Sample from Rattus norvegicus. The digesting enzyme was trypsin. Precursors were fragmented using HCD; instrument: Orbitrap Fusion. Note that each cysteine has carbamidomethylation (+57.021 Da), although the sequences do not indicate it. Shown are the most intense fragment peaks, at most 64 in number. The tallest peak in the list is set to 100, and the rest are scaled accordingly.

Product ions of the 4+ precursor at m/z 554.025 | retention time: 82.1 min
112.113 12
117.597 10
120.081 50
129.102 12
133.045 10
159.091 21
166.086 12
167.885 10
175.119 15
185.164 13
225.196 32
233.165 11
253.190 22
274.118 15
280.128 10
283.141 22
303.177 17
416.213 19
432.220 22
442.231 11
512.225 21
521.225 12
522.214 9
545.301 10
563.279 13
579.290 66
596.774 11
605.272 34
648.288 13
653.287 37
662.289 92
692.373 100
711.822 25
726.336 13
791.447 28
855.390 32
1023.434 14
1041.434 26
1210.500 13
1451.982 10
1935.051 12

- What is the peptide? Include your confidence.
  EHDFFHLDPANVVLFEQR
Confidence in the match: 99%

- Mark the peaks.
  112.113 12 unknown
117.597 10 unknown
120.081 50 Imm-F
129.102 12 unknown
133.045 10 unknown
159.091 21 unknown
166.086 12 unknown
167.885 10 unknown
175.119 15 y1
185.164 13 unknown
225.196 32 unknown
233.165 11 unknown
253.190 22 unknown
274.118 15 unknown
280.128 10 unknown
283.141 22 PAN internal
303.177 17 y2
416.213 19 unknown
432.220 22 y3
442.231 11 unknown
512.225 21 b8-H2O^2
521.225 12 b8^2
522.214 9 unknown
545.301 10 unknown
563.279 13 unknown
579.290 66 y4
596.774 11 unknown
605.272 34 b10^2
648.288 13 unknown
653.287 37 b11-H2O^2
662.289 92 b11^2
692.373 100 y5
711.822 25 b12^2
726.336 13 unknown
791.447 28 y6
855.390 32 unknown
1023.434 14 b8-H2O
1041.434 26 b8
1210.500 13 unknown
1451.982 10 unknown
1935.051 12 unknown